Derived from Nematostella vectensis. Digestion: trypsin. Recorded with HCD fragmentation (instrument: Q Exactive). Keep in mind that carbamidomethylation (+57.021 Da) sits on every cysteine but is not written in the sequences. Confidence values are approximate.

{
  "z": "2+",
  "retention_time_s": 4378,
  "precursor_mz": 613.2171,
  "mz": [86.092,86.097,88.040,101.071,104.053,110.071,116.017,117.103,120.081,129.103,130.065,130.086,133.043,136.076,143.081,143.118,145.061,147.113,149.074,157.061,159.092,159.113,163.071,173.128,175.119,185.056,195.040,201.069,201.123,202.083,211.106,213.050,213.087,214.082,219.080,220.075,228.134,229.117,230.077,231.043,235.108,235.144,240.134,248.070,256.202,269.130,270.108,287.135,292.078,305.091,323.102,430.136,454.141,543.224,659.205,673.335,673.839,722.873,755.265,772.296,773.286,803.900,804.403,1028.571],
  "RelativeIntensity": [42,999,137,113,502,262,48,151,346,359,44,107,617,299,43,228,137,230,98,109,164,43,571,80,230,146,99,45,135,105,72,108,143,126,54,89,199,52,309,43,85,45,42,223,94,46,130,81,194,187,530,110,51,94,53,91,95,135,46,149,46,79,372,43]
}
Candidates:
1) DNPDGCLMCSG | near certain
Chemical formula: C45H72N14O20S3 | Calculated mass: 1224.4209 Da | Precursor error: -1.1 ppm | Intensity explained: 45% | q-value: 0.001 | Protein match: Ribonucleoside-diphosphate reductase (NEMVEDRAFT_v1g158066, A7RFW8) | Organism: Nematostella vectensis
Identified fragments: 163.07: y2 | 323.10: y3 | 454.14: y4 | 230.08: b2 | 659.21: b6 | 772.30: b7 | 145.06: y2-H2O | 305.09: y3-H2O | 213.05: b2-NH3 | 755.27: b7-NH3 | 88.04: a1 | 202.08: a2 | 270.11: internal PDG | 430.14: internal PDGC | 543.22: internal PDGCL | 86.10: immonium L/I | 104.05: immonium M | 133.04: immonium C(cam)